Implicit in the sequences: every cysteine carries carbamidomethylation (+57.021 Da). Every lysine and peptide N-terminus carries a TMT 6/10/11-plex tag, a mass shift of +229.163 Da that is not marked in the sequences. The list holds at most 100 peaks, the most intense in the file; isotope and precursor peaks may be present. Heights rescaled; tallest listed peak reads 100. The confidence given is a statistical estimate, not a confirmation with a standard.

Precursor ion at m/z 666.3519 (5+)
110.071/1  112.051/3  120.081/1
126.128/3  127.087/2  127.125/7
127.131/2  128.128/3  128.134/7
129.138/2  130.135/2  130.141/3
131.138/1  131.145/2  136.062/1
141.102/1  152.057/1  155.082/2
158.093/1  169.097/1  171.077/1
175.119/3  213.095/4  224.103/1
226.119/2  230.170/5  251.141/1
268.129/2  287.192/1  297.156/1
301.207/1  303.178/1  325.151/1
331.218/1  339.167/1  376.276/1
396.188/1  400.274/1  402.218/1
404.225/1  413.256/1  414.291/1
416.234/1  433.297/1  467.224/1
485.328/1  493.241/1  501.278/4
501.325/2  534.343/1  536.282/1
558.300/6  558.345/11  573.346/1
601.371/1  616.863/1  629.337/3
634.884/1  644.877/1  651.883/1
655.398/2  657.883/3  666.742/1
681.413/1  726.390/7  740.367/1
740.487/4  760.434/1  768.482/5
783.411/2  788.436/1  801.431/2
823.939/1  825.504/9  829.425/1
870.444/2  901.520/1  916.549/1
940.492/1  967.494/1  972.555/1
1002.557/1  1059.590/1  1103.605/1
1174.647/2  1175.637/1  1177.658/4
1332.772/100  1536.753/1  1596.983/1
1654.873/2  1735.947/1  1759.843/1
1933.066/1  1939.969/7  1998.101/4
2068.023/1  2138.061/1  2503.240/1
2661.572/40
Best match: GLTGPIGPP(ox)GPAGAP(ox)GDKGESGPSGPAGPTGAR 0.65; else other 0.35
Observed mass: 3326.723 Da
Fragment ions:
558.345 b4
825.504 b7
1939.969 y19
726.390 y8
128.134 reporter ion
127.125 reporter ion
558.300 y6
768.482 b6
230.170 whole tag
740.487 a6
501.278 y5
128.128 reporter ion
629.337 y7
175.119 y1
126.128 reporter ion
130.141 reporter ion
130.135 reporter ion
655.398 b5
129.138 reporter ion
127.131 reporter ion
1654.873 y16
783.411 y9
268.129 internal GPP(ox)
131.145 reporter ion
501.325 b3
226.119 internal GPA
870.444 y10
2503.240 y26
131.138 reporter ion
400.274 b2
2068.023 y21
251.141 y5 2+
493.241 internal PP(ox)GPAG
404.225 y4
325.151 internal GPP(ox)G
297.156 internal PAGA
467.224 internal P(ox)GPAGA
303.178 y3
287.192 b1
829.425 internal P(ox)GDKGE
396.188 internal P(ox)GPAG
339.167 internal P(ox)GPA
158.093 y1-NH3
967.494 y11

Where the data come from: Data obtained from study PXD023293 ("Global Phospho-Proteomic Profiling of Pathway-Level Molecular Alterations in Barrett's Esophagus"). Taxon: Homo sapiens. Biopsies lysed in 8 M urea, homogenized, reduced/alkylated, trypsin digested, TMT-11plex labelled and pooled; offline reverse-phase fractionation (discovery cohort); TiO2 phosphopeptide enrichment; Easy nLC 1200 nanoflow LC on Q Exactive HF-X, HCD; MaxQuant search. Sample conditions: material: esophageal biopsy; multiplexed: Barrett's esophagus, paired adjacent normal and non-Barrett's control biopsies. The proteins were cleaved with trypsin. MS instrument: Q Exactive HF-X. Peaks come from MaxQuant's processed lists, in which most multiply charged fragments are given as 1+.